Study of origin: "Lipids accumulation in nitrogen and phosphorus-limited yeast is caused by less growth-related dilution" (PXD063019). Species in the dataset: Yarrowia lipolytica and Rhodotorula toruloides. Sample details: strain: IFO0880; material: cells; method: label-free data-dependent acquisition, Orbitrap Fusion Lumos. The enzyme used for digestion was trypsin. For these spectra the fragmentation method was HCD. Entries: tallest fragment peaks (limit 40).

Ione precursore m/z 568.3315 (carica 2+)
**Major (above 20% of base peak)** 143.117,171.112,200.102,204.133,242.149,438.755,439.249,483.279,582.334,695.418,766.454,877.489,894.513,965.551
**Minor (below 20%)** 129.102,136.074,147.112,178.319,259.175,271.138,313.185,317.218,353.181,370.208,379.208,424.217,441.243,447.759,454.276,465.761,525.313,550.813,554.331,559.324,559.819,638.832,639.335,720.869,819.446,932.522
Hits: {"GLAQALGAHLGK": "99%"}
PTMs: none
Chemical formula: C50H86N16O14
Calculated monoisotopic mass: 1134.6509 Da
Error: -2.2 ppm
Matched intensity: 86%
Bonds covered: 10 of 11
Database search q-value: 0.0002
Measured neutral mass: 1134.648 Da
Order not fixed by the main ion series: G1-L2
Ions assigned: 129.102 = y1-H2O, 143.117 = a2, 147.112 = y1, 171.112 = b2, 200.102 = internal-AQ, 204.133 = y2, 242.149 = b3, 271.138 = internal-AQA, 313.185 = internal-LAQ, 317.218 = y3, 353.181 = b4-NH3, 370.208 = b4, 379.208 = internal-LGAH, 424.217 = b5-NH3, 439.249 = y9-NH3²⁺, 441.243 = b5, 447.759 = y9²⁺, 454.276 = y4, 483.279 = y10²⁺, 525.313 = y5, 554.331 = b6, 559.324 = precursor-H2O²⁺, 559.819 = precursor-NH3²⁺, 582.334 = y6, 695.418 = y7, 766.454 = y8, 819.446 = b9, 877.489 = y9-NH3, 894.513 = y9, 932.522 = b10, 965.551 = y10